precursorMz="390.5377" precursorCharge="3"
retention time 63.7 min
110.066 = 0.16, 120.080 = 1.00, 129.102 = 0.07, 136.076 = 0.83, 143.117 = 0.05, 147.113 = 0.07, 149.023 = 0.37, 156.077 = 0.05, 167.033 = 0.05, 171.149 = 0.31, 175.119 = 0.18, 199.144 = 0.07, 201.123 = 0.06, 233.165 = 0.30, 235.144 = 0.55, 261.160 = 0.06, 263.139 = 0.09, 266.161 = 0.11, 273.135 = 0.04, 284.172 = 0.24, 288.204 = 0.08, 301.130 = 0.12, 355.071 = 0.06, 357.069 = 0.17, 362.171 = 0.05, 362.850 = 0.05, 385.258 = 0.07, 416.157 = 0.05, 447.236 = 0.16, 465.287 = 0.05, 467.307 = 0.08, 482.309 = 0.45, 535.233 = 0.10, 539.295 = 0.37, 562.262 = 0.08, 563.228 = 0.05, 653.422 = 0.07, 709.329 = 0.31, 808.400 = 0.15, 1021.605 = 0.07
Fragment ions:
120.08: imm(F)
129.10: y1-H2O
136.08: imm(Y)
147.11: y1
171.15: a2
199.14: b2
235.14: internal VY-CO
263.14: internal VY
266.16: y2-H2O
273.14: internal YH-CO
284.17: y2
301.13: internal YH
362.17: internal VFD
416.16: internal DYH
447.24: y3
562.26: y4
563.23: internal FDYH
709.33: y5
808.40: y6
Best candidate: VVYVFDYHK - high
Mods: none
Molecular formula: C58H80N12O14
Calculated monoisotopic mass: 1168.5917 Da
Mass error: -0.4 ppm
Measured neutral mass: 1168.591 Da
Order not shown by the fragments: none

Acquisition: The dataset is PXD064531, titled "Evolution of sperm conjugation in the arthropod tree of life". Experimental condition: organism: Cuerna striata; material: spermatostyles (pooled from several males); extract: SDS-PAGE gel slice, in-gel tryptic digest; fraction: gel slice 3. Protease used: trypsin. Measured on Orbitrap Fusion Lumos.